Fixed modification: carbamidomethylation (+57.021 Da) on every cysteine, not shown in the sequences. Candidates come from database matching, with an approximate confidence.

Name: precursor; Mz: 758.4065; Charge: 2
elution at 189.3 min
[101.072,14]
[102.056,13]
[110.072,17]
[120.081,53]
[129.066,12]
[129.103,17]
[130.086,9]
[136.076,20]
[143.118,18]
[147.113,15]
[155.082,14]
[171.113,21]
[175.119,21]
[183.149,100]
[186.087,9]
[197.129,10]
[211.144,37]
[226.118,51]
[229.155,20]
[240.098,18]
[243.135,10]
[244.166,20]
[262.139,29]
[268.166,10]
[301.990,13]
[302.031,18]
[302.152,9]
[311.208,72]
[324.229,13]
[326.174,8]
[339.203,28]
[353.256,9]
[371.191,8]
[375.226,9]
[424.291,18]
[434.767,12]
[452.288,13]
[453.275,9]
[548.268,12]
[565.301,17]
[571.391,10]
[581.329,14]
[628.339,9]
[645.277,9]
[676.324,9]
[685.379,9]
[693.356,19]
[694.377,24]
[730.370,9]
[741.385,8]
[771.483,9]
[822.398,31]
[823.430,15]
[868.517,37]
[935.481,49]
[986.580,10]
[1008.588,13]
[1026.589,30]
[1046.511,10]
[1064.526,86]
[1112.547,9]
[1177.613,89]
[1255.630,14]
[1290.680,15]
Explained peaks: a2 (101.072), immonium E (102.056), b2 (129.066), y1-H2O (129.103), y1-NH3 (130.086), y1 (147.113), int. GP (155.082), int. PI-CO (183.149), int. PI (211.144), b3 (226.118), int. LE (243.135), y2 (262.139), int. GPI (268.166), a4 (311.208), int. PIL (324.229), b4 (339.203), int. LEQ (371.191), y3 (375.226), a5 (424.291), b5 (452.288), y4-NH3 (548.268), y4 (565.301), b6 (581.329), y5-NH3 (676.324), y5 (693.356), y11^2 (694.377), y6 (822.398), y7 (935.481), y8-H2O (1046.511), y8 (1064.526), y9 (1177.613)
Peptide call: AGPILELEQW(kyn)IDK
Posterior probability: 0.90
Matched intensity: 62%
Cleavages seen: 11 of 12
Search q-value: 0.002
From protein: Corrinoid adenosyltransferase MMAB (MMAB, Q96EY8)
Taxon: Homo sapiens
Observed mass: 1514.798 Da
Order not fixed by the main ion series: A1-G2

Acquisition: Sample from Homo sapiens. Left ventricular myocardial biopsies from patients with aortic valve stenosis, mitral valve regurgitation and healthy donor hearts were profiled by label-free proteomics to find disease- and sex-specific protein changes. Individual samples were measured on an Orbitrap Fusion, and a pooled reference peptide mix from all groups was measured on a Q Exactive HF-X. Sample conditions: run type: pooled QC; method: Q Exactive HF-X, label-free data-dependent acquisition, unfractionated. The digestion used trypsin. Precursor fragmentation: HCD.